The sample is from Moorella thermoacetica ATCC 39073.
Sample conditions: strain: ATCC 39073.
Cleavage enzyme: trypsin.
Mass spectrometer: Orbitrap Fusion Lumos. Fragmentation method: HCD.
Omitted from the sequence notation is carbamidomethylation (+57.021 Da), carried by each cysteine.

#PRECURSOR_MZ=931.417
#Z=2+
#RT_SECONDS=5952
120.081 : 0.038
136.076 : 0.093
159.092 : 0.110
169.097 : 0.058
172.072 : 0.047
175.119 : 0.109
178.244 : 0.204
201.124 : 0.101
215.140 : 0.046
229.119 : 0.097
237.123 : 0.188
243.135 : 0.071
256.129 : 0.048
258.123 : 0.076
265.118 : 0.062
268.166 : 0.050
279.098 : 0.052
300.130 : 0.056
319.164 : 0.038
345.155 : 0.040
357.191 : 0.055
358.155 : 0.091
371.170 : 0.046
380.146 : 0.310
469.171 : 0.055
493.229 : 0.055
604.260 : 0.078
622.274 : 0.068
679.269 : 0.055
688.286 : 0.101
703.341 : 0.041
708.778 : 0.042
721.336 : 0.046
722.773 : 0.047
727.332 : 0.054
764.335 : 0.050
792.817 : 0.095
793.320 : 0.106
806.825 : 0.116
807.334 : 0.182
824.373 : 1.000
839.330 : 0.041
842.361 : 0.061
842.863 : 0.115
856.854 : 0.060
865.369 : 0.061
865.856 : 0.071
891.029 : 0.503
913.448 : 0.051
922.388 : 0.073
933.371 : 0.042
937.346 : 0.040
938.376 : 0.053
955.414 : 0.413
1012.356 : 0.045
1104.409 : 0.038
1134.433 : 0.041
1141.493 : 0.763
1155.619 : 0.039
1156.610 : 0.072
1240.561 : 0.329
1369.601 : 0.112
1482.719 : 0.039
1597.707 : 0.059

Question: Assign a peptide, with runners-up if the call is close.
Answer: {"TYDLEVWMPGTACYR": "confident"}

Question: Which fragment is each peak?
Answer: 175.119 y1, 824.373 y7, 955.414 y8, 1141.493 y9, 1240.561 y10, 1369.601 y11, 1597.707 y13, 265.118 b2, 380.146 b3, 493.229 b4, 622.274 b5, 721.336 b6, 938.376 y8-NH3, 604.260 b5-H2O, 237.123 a2, 201.124 int(DL-CO), 215.140 int(LE-CO), 229.119 int(DL), 243.135 int(LE), 256.129 int(PGT), 279.098 int(YD), 136.076 immonium Y, 159.092 immonium W

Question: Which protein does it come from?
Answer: Serine--tRNA ligase (serS, Q2RMH8), residues 333 to 347; number of other genes with the same peptide: 1.

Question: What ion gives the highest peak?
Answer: The peak at m/z 824.373 is y7: the last 7 residues (PGTACYR), charge 1+.

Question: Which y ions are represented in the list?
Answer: y1, y7, y8, y9, y10, y11 and y13.